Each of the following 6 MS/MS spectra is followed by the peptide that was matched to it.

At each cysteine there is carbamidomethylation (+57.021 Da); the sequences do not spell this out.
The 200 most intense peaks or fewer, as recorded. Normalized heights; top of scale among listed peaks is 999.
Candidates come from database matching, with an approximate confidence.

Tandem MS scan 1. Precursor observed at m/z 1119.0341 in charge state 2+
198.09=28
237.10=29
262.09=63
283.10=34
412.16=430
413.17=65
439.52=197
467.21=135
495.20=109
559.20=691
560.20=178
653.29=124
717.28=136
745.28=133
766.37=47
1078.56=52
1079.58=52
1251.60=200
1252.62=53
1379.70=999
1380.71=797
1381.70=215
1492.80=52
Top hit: [Gln->pyro-Glu]-QWNM[Oxidation]WIPGFGSEEIRPYK
ID confidence: fairly high, 90%
Lower-ranked matches: n/a
Chemical formula: C105H145N25O28S
Error: +5.6 ppm
Bond coverage: 5 of 17
Taxon: Homo sapiens
Measured neutral mass: 2236.054 Da
Fragment ions: y12 1379.70, y12 isotope 1380.71, b4 559.20, b3 412.16, b4 isotope 560.20, a5 717.28, b5 745.28, b4-CH4SO 495.20, b3 isotope 413.17, NM[Oxidation] internal 262.09, y9 1078.56, y13 1492.80

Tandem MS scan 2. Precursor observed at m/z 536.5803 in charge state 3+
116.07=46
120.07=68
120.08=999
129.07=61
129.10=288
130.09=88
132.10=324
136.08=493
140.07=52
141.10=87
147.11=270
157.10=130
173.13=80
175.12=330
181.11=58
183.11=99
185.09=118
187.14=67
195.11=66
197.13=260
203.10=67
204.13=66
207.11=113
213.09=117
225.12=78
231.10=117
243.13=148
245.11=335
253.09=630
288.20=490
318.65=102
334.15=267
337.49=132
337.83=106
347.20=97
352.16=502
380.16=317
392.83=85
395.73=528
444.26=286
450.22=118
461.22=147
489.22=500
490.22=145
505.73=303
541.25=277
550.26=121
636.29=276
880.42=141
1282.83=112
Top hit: HDVHFPGHTAM[Oxidation]TEI
ID confidence: fairly high, 90%
Lower-ranked matches: n/a
Chemical formula: C70H102N20O22S
Error: -0.5 ppm
Bond coverage: 6 of 13
Taxon: Homo sapiens
Measured neutral mass: 1606.719 Da
Fragment ions: F immonium 120.08, b2 253.09, b3 352.16, b4 489.22, b4²⁺ 245.11, y1 132.10, b9-H2O²⁺ 505.73, b10-H2O²⁺ 541.25, b5 636.29, b3-H2O 334.15, y2-H2O 243.13, a4 461.22, b4 isotope 490.22, b10²⁺ 550.26, TE internal 231.10, TE-H2O internal 213.09, b5²⁺ 318.65, TE-CO internal 203.10

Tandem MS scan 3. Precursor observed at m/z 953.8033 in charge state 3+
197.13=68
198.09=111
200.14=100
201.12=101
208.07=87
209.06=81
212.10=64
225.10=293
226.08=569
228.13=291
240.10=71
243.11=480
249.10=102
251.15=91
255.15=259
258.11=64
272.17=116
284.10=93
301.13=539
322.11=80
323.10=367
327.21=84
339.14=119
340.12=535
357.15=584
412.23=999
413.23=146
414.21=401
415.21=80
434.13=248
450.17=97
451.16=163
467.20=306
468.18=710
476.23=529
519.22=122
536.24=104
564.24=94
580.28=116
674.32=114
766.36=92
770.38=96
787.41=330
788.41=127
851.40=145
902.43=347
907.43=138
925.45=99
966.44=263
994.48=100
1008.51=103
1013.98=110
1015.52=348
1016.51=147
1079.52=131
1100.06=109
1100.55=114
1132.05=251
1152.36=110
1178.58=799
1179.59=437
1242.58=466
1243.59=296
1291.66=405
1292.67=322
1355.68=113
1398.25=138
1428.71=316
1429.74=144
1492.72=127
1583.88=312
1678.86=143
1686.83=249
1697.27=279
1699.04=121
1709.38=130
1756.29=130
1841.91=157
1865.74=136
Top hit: QNNQIWNIVQEHLYIDIFDGM[Oxidation]PR
ID confidence: fairly high, 90%
Lower-ranked matches: n/a
Chemical formula: C128H191N35O38S
Error: +2.5 ppm
Bond coverage: 10 of 22
Taxon: Homo sapiens
Measured neutral mass: 2858.388 Da
Fragment ions: y4-CH4SO 412.23, y10-CH4SO 1178.58, b4-NH3 468.18, b3 357.15, b2-NH3 226.08, b3-NH3 340.12, y4 476.23, b2 243.11, y10 1242.58, y10-CH4SO isotope 1179.59, y11-CH4SO 1291.66, IWN internal 414.21, y9-CH4SO 1015.52, y8-CH4SO 902.43, y7-CH4SO 787.41, y11-CH4SO isotope 1292.67, b4-H2O 467.20, b2-H2O 225.10, y8 966.44, y2-NH3 255.15, y9-CH4SO isotope 1016.51, y4-CH4SO isotope 413.23, y7 851.40, y9 1079.52, y7-CH4SO isotope 788.41, y12 1492.72, b3-H2O 339.14, b5-H2O 580.28, y2 272.17, y6-CH4SO 674.32, y11 1355.68, b8-NH3 994.48, b6-H2O 766.36, NIV internal 327.21, IWN internal isotope 415.21

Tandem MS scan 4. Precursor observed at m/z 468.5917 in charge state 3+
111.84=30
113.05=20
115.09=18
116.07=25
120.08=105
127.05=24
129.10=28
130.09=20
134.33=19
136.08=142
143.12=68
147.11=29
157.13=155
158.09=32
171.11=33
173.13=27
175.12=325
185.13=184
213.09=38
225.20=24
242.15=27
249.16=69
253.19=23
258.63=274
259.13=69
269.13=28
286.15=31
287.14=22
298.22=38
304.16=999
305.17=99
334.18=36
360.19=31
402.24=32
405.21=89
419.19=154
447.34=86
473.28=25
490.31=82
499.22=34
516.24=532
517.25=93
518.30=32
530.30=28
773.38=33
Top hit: IALYGLGSIPDER
ID confidence: high, 99%
Lower-ranked matches: n/a
Chemical formula: C63H102N16O20
Error: +5.4 ppm
Bond coverage: 8 of 12
Taxon: Homo sapiens
Measured neutral mass: 1402.753 Da
Fragment ions: y2 304.16, y4 516.24, y1 175.12, y4²⁺ 258.63, b2 185.13, a2 157.13, y3 419.19, Y immonium 136.08, y2 isotope 305.17, y4 isotope 517.25, ALYG internal 405.21, a5 490.31, y4²⁺ isotope 259.13, GL-CO internal 143.12, PD internal 213.09, b3 298.22, LYG internal 334.18, y4-NH3 499.22, y7 773.38, GL internal 171.11, y1-NH3 158.09, b5 518.30, y2-H2O 286.15, y2-NH3 287.14

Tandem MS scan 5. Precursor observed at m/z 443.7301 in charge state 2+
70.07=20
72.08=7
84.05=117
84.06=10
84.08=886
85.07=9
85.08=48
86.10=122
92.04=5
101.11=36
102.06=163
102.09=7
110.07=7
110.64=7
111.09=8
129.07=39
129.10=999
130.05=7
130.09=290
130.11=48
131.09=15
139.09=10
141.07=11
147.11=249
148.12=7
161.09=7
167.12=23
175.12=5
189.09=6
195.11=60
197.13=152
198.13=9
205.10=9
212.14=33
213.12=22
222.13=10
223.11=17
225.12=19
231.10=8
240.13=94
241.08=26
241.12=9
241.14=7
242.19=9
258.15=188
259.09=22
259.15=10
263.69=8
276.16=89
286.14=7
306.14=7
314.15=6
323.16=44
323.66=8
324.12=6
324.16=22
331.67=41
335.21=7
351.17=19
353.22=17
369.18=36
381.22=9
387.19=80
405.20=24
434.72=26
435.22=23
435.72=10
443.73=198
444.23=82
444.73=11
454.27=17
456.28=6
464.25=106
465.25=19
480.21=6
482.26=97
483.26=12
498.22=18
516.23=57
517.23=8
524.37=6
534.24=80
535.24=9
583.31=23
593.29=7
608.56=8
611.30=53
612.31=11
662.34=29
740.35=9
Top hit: [Gln->pyro-Glu]-QLKEEEK
ID confidence: high, 99%
Lower-ranked matches: n/a
Chemical formula: C38H63N9O15
Error: +1.4 ppm
Bond coverage: 5 of 6
Taxon: Homo sapiens
Measured neutral mass: 885.446 Da
Fragment ions: y1-H2O 129.10, K-NH3 immonium 84.08, y1-NH3 130.09, y1 147.11, prec²⁺ 443.73, y2-H2O 258.15, E immonium 102.06, a2 197.13, L/I immonium 86.10, a1 84.05, b4-H2O 464.25, b4 482.26, y2 276.16, prec²⁺ isotope 444.23, y4 534.24, y3-H2O 387.19, y4-H2O 516.23, b5 611.30, y1-H2O isotope 130.11, K-NH3 immonium isotope 85.08, y5-NH3²⁺ 323.16, y5²⁺ 331.67, K immonium 101.11, y5 662.34, EE-H2O internal 241.08, prec-H2O²⁺ 434.72, y3 405.20, prec-H2O²⁺ isotope 435.22, a5 583.31, EE internal 259.09, b4-H2O isotope 465.25, b2 225.12, b3 353.22, a4 454.27, y1-NH3 isotope 131.09, b4 isotope 483.26, prec²⁺ 2nd isotope 444.73, b5 isotope 612.31, prec-H2O²⁺ 2nd isotope 435.72, y2-H2O isotope 259.15, b6 740.35, LK internal 242.19, a2 isotope 198.13, y4 isotope 535.24, y4-H2O isotope 517.23, y5-NH3²⁺ isotope 323.66, EE-CO internal 231.10, y1 isotope 148.12, b5-H2O 593.29, b3-H2O 335.21

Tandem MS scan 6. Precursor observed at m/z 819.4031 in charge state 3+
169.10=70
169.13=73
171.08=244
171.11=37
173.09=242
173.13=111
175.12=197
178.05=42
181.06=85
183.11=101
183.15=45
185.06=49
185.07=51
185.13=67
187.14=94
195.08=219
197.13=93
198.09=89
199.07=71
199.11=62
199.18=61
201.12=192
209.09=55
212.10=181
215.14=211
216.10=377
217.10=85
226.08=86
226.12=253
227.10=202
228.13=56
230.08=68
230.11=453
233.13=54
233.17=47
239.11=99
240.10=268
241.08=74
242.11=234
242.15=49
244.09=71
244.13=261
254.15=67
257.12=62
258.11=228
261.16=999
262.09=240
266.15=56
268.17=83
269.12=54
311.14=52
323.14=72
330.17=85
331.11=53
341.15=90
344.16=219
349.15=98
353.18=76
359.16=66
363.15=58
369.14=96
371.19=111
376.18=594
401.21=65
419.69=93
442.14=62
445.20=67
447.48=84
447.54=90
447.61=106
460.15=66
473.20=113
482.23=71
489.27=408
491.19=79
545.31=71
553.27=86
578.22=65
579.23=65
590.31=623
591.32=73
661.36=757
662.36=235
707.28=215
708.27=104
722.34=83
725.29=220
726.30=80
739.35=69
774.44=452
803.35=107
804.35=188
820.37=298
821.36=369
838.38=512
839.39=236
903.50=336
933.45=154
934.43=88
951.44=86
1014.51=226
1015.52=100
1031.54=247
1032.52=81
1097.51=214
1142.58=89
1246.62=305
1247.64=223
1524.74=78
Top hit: TQM[Oxidation]NSFLLSTASQQEIATLDNK
ID confidence: high, 99%
Lower-ranked matches: n/a
Chemical formula: C103H170N28O39S
Error: -1.1 ppm
Bond coverage: 14 of 21
Taxon: Homo sapiens
Measured neutral mass: 2455.187 Da
Fragment ions: y2 261.16, y6 661.36, y5 590.31, y3 376.18, b7 838.38, b2 230.11, y7 774.44, y4 489.27, SQ internal 216.10, b7-NH3 821.36, y8 903.50, y11 1246.62, QE-H2O internal 240.10, y2-NH3 244.13, y9 1031.54, TA internal 173.09, M[Oxidation]N internal 262.09, b7 isotope 839.39, y6 isotope 662.36, QE internal 258.11, y9-NH3 1014.51, b6 725.29, SQQ internal 344.16, b6-H2O 707.28, TL internal 215.14, LS internal 201.12, b2-H2O 212.10, b8-H2O 933.45, LS-CO internal 173.13, QEI internal 371.19, b6-NH3 708.27, LS-H2O internal 183.11, y9-NH3 isotope 1015.52, a3 349.15, TL-CO internal 187.14, TL-H2O internal 197.13, y10-NH3 1142.58, SQ-H2O internal 198.09, b8-NH3 934.43, TLD internal 330.17, b6 isotope 726.30, b4 491.19, QEI-H2O internal 353.18, y5 isotope 591.32, DN internal 230.08, IA internal 185.13, y3-NH3 359.16, b5 578.22, ATLD internal 401.21, QQ internal 257.12

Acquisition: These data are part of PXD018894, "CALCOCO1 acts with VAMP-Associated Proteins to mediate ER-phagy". Sampled organism(s): Homo sapiens. The sample: strain: Flp-In T-REx HEK293; material: cell lysate; genotype: stable expression of EGFP-CALCOCO1; treatment: bait: EGFP-CALCOCO1; extract: GFP immunoprecipitate. The protease used was trypsin. Data were collected with HCD fragmentation on Q Exactive.